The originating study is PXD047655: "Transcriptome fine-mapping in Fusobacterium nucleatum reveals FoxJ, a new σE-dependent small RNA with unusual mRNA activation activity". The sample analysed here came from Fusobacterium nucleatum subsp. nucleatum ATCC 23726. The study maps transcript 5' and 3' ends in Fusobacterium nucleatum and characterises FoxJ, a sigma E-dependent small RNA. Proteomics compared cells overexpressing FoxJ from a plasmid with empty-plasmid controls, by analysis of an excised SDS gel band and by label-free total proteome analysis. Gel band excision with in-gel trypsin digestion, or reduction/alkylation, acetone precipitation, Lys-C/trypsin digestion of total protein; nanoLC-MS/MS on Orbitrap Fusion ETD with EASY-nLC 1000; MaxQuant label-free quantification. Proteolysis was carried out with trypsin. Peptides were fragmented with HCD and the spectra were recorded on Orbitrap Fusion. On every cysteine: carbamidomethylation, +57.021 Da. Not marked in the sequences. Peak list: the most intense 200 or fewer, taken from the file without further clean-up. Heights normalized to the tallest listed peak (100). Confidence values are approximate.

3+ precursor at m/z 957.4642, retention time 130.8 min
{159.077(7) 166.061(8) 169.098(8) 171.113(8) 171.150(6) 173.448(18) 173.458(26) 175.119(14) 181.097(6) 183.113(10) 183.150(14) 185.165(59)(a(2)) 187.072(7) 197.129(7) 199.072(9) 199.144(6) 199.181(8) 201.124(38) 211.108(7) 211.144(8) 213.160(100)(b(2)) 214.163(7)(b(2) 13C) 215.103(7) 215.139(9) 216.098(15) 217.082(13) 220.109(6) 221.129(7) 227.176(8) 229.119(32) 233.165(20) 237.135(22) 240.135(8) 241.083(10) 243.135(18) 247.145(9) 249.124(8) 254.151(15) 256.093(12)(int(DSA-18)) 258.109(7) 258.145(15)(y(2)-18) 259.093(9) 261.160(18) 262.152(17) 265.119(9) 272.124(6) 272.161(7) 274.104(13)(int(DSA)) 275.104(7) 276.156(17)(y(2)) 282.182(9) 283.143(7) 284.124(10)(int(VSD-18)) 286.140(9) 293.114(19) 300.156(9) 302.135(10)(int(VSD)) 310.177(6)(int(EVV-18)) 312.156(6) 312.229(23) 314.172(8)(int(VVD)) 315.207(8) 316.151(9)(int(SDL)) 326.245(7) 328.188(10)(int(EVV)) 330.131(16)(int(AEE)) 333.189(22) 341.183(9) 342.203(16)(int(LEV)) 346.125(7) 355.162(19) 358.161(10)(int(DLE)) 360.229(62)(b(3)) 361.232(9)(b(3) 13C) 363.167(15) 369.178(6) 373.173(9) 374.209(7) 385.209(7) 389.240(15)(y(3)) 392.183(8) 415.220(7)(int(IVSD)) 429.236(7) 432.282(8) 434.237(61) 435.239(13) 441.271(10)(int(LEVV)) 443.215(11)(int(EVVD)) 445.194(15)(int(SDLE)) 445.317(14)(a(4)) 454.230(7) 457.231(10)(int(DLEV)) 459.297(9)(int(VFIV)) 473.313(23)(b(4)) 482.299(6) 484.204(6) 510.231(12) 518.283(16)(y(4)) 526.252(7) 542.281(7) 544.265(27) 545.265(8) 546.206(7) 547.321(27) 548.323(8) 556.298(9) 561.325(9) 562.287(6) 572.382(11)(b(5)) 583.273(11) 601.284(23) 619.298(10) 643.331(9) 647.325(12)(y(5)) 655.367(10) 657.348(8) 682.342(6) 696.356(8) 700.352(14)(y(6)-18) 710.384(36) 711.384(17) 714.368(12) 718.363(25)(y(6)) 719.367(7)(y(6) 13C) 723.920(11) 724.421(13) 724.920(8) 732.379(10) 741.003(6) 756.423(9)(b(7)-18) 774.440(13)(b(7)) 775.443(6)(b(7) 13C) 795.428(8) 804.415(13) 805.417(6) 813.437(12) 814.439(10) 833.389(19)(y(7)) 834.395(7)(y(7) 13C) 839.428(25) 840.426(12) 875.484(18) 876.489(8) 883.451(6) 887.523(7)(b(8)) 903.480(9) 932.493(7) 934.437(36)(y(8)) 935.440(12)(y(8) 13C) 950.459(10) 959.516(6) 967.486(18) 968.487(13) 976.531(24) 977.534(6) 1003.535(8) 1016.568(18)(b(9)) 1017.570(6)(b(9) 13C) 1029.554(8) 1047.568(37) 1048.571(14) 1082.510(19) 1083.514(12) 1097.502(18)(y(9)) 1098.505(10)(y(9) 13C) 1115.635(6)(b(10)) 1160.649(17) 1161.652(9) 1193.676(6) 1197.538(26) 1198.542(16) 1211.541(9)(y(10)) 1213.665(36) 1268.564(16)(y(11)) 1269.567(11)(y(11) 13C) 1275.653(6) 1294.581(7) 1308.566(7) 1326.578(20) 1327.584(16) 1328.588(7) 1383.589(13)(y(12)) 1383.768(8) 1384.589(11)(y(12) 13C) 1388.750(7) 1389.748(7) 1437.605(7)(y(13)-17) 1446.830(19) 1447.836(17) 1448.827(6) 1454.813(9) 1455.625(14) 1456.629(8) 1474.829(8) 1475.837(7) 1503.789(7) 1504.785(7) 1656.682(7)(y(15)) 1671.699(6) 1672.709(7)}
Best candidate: IVFIVSDLEVVDSADGNYTDAEEIEK [high]
Molecular formula: C126H196N28O48; Matched intensity: 32%; Bonds covered: 20 of 25; Protein: Isoleucine--tRNA ligase (ileS, Q8RH47); Taxon: Fusobacterium nucleatum; Order not fixed by the main ion series: I1-V2, S6-D7, D12-A14, E25-K26
Looks chimeric with: VGDTVEVLITGLSEEEDDQEYITASR, 3+, precursor 956.79. Ions: y(1) 175.119, y(2) 262.152, b(3) 272.124, y(3) 333.189, b(4) 373.173, y(4) 434.237, y(5) 547.321, b(6) 601.284, y(6) 710.384, b(8) 813.437, y(7) 839.428, y(8) 967.486, y(9) 1082.510, y(10) 1197.538, y(11) 1326.578, y(12) 1455.625, y(14) 1671.699